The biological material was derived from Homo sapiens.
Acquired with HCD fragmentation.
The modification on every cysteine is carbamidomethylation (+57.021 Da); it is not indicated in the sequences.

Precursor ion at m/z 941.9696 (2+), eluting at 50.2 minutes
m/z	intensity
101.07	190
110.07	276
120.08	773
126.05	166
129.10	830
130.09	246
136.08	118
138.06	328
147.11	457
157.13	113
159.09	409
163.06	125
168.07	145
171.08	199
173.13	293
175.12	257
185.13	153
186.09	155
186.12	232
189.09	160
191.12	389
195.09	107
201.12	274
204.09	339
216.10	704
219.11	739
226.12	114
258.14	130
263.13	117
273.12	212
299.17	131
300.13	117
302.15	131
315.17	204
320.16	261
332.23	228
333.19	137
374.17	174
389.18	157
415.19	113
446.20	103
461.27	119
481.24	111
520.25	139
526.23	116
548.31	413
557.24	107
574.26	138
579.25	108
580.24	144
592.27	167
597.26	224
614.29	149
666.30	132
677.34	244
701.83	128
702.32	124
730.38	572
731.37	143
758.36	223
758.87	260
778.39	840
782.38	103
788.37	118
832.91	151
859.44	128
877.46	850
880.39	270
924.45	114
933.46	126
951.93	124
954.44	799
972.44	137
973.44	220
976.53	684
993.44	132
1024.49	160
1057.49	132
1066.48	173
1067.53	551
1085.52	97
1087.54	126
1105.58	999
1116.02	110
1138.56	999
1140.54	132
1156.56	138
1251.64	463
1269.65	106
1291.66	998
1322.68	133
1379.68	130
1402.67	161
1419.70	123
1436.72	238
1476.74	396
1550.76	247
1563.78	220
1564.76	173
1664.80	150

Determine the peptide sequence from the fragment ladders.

The precursor ion (m/z 941.9696, charge 2+) has a neutral mass of 1881.925 Da.

In the y series, reading runs from the C-terminus and begins at water plus a proton (19.018):
y1 147.11: +128.09 = K
y3 332.23: +185.12 = maybe G + K; order not shown
y4 461.27: +129.04 = E
y5 548.31: +87.04 = S
y6 677.34: +129.03 = E
y7 778.39: +101.05 = T
y8 877.46: +99.07 = V
y9 976.53: +99.07 = V
y10 1105.58: +129.05 = E
y11 1291.66: +186.08 = W
y13 1476.74: +185.08 = maybe A + N, or G + Q; order not shown
y14 1563.78: +87.04 = S
Last y ion to MH+: 319.15 = maybe R + Y; order not shown

b ions, from the N-terminus, starting at a proton (1.007):
b2 219.11: +218.10 = maybe A + F; order not shown
b3 320.16: +101.05 = T
b? 592.27: +272.11 = an unresolved gap

These steps get as far as [gap 218.10]TS[gap 185.08]WEVVTESE[gap 185.12]K, leaving the gaps open.

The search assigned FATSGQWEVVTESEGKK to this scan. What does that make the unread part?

218.10 = FA (calculated 218.106)
185.08 = GQ (calculated 185.080)
185.12 = GK (calculated 185.116)
Peptide mass: 1881.911 Da (calculated).

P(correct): 90%
Ion assignments:
ion	m/z
imm. Q	101.07
imm. F	120.08
y1-18	129.10
y1-17	130.09
y1	147.11
imm. W	159.09
internal TS-18	171.08
internal VT-28	173.13
internal GQ	186.09
internal GK	186.12
internal TS	189.09
a2	191.12
internal VT	201.12
b2	219.11
internal SGQ	273.12
b3-18	302.15
internal EGK	315.17
b3	320.16
y3	332.23
internal TSGQ	374.17
b4-18	389.18
b5-18	446.20
y4	461.27
y5	548.31
b6-18	574.26
b6	592.27
y6	677.34
y7	778.39
y14^2	782.38
y15^2	832.91
y8	877.46
prec-17^2	933.46
y9	976.53
y10	1105.58
y11	1291.66
y12-17	1402.67
y12	1419.70
y13	1476.74
y14	1563.78
y15	1664.80